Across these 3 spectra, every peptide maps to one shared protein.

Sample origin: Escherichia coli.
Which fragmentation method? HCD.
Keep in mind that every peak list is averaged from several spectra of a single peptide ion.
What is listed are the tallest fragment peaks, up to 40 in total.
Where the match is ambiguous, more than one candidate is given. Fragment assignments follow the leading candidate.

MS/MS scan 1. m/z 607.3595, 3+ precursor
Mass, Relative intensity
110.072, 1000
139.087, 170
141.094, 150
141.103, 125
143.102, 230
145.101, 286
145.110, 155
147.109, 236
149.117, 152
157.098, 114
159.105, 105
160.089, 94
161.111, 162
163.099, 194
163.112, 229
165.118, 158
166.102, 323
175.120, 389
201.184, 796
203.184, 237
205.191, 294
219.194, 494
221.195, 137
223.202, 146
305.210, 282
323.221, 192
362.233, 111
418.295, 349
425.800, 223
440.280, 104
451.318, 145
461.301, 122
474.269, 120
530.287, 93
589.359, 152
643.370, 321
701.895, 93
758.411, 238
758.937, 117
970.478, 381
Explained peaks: H immonium 110.072, y1 175.120, tag ion 305.210, b1 418.295, b2++ 425.800, y4 530.287, b5++ 589.359, y5 643.370, y9++ 701.895, y8 970.478
Best hit: [iTRAQ8plex]-IK[iTRAQ8plex]PDDIHFAR - 99%

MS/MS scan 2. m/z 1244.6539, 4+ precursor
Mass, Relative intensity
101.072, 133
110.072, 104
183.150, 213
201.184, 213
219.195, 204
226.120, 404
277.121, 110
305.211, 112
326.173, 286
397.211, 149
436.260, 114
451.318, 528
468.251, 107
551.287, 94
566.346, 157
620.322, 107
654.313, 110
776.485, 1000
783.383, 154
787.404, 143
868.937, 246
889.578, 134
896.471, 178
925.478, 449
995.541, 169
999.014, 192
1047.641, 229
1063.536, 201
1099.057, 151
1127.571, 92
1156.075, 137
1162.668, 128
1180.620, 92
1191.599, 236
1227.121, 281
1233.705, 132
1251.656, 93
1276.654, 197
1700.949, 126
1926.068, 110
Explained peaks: Q immonium 101.072, H immonium 110.072, int(QP) 226.120, int(FE) 277.121, tag ion 305.211, int(PID) 326.173, int(PIDA) 397.211, int(PQPI) 436.260, y1 451.318, int(PIDAA) 468.251, int(PQPID) 551.287, y2 566.346, b3 620.322, y4 776.485, b4 783.383, b12++ 787.404, b13++ 868.937, y5 889.578, b5 896.471, b14++ 925.478, b6 995.541, b15++ 999.014, y7 1047.641, b16++ 1063.536, b17++ 1099.057, b18++ 1127.571, b19++ 1156.075, y8 1162.668, b8 1180.620, b20++ 1191.599, b21++ 1227.121, y9 1233.705, b9 1251.656, b22++ 1276.654, y14 1700.949, y16 1926.068
Best hit: [iTRAQ8plex]-GEEYIVGQAAHNYLFEAGGAAVLGSIQPQPIDAAADGTLPLDK[iTRAQ8plex] - 99%

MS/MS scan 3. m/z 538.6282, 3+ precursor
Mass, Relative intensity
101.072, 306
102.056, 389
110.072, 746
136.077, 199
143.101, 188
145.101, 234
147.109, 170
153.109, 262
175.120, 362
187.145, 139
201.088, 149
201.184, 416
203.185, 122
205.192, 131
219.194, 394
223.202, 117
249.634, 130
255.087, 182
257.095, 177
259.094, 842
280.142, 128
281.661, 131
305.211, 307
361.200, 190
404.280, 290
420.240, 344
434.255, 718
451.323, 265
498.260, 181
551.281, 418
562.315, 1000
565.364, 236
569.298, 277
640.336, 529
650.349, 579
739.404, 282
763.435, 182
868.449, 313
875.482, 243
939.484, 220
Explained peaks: Q immonium 101.072, E immonium 102.056, H immonium 110.072, y1 175.120, int(AE) 201.088, y3++ 249.634, int(AAH) 280.142, tag ion 305.211, y2 361.200, b1 434.255, y3 498.260, y4-H2O 551.281, b2 562.315, y4 569.298, y5 640.336, y6 739.404, y7 868.449, b5 875.482, y8 939.484
Best hit: [iTRAQ8plex]-EQLAEVAAHWR - 99%

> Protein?
Low specificity L-threonine aldolase (ltaE, P75823).

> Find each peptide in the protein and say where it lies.
GEEYIVGQAAHNYLFEAGGAAVLGSIQPQPIDAAADGTLPLDK (73-115), IKPDDIHFAR (120-129), EQLAEVAAHWR (318-328).

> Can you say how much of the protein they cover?
64 of its 333 residues (19%).